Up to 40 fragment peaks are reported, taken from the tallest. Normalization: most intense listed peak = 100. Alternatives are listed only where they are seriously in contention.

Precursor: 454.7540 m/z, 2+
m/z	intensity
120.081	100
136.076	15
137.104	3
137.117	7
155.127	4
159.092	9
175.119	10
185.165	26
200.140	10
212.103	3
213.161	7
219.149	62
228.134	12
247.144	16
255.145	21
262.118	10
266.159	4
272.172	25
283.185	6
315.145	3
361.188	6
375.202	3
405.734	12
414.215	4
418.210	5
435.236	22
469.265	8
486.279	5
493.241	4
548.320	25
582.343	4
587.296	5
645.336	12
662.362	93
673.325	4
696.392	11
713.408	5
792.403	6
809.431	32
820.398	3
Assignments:
immonium F	120.081
immonium Y	136.076
y1	175.119
internal NL-CO	200.140
a2	219.149
internal NL	228.134
b2	247.144
y2-NH3	255.145
internal FN	262.118
y2	272.172
b3	361.188
internal FNL	375.202
y3-NH3	418.210
y3	435.236
y4	548.320
y5-NH3	645.336
y5	662.362
y6-NH3	792.403
y6	809.431
Candidate sequences:
  VFNLYPR, probability 99%
Molecular formula: C44H65N11O10; Theoretical neutral mass: 907.4916 Da; Precursor mass error: +2.0 ppm; Matched intensity: 78%; Cleavages seen: 6 of 6; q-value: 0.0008; Source protein: Dihydropyrimidinase-related protein 2 (DPYSL2, Q16555); Taxon: Homo sapiens; Neutral mass: 907.493 Da

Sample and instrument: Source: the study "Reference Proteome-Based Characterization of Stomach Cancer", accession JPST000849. Source organism: Homo sapiens. Experimental condition: strain: SNU-1; material: cells; health: stomach cancer; fraction: fraction 7. Digestion: trypsin. Run on Q Exactive, fragmented with HCD.